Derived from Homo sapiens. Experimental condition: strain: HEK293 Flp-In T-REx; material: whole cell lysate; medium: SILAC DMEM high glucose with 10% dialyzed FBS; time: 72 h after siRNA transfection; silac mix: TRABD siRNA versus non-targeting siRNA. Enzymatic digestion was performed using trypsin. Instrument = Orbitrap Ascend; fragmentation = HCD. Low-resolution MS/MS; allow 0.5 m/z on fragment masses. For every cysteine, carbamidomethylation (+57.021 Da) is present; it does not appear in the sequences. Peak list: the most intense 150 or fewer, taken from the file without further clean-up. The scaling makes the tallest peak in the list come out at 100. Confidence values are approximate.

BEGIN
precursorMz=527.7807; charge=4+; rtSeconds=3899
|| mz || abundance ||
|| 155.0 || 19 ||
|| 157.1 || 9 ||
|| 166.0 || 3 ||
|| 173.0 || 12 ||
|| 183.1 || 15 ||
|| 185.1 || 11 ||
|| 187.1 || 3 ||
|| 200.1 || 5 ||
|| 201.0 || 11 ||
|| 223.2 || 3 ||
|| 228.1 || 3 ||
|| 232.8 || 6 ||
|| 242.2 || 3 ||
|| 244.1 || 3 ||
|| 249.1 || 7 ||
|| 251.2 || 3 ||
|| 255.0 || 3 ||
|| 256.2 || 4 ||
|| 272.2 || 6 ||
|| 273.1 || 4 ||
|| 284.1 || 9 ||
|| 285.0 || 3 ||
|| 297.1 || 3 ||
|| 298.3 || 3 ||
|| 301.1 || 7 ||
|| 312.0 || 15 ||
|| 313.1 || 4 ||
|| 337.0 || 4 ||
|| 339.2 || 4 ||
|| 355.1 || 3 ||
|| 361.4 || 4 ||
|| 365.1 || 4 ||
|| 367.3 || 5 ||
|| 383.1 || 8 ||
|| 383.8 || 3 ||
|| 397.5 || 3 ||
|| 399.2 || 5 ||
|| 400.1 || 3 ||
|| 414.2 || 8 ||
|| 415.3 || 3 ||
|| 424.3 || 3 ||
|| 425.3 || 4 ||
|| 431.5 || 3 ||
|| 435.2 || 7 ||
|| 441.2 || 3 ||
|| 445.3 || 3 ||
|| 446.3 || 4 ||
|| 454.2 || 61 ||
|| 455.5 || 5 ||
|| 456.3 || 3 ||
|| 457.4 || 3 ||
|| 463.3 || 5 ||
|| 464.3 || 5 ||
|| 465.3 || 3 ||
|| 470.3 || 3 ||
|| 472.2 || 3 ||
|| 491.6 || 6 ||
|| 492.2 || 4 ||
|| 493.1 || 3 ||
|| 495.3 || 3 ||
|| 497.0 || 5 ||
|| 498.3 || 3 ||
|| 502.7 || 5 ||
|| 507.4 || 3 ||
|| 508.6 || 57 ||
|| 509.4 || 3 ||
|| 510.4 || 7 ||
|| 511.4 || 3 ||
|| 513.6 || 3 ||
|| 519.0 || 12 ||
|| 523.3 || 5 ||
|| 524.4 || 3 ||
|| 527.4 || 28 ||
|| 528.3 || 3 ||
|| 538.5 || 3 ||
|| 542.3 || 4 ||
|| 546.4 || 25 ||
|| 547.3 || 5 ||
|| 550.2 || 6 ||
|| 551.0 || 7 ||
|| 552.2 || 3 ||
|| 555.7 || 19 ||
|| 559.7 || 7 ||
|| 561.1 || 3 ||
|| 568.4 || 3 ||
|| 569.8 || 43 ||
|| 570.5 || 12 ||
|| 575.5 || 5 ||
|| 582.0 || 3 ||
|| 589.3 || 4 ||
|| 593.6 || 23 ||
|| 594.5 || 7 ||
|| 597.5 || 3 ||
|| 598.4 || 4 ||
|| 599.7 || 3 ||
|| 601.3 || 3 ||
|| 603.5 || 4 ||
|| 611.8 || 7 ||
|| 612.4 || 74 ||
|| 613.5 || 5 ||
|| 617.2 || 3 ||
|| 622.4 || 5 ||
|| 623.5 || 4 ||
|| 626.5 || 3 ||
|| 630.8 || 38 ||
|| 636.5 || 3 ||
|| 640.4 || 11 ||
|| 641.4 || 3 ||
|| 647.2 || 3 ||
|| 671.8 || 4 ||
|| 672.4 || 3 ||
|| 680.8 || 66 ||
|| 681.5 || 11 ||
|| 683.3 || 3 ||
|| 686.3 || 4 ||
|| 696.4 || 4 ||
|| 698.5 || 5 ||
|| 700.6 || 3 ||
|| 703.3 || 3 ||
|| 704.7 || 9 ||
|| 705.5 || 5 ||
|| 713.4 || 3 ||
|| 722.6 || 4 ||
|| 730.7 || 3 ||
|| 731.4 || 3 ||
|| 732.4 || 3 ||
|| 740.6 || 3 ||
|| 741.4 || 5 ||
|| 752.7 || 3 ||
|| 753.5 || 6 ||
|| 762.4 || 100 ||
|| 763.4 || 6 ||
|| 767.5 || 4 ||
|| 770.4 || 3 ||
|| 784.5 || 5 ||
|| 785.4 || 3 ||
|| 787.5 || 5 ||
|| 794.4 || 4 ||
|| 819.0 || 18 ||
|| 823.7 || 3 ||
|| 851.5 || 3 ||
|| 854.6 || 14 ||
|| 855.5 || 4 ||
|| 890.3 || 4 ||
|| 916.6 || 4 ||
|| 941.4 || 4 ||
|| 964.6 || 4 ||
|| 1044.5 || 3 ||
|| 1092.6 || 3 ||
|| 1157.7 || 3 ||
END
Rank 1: EAEAAIYHLQLFEELR(+10)R(+10) (confidence 0.99)
Calculated mass: 2107.0965 Da
Mass error: -1.3 ppm
Backbone bonds with an ion: 9 of 16
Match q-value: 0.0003
Protein: Pyruvate kinase PKM (PKM, P14618)
Order taken from the database: E1-A2, E3-A4, Q10-E14, L15-R16
Interpreted peaks: y1 = 185.1; y3 = 464.3; y8^2 = 555.7; y9^2 = 612.4; y10^2 = 680.8; y11^2 = 762.4; y11^3 = 508.6; y12^2 = 819.0; y12^3 = 546.4; y13^2 = 854.6; b2 = 201.0; b5 = 472.2; b2-18 = 183.1; b3-18 = 312.0; a2 = 173.0; b5-18 or y10^3 = 454.2; y14^3 or y4 = 593.6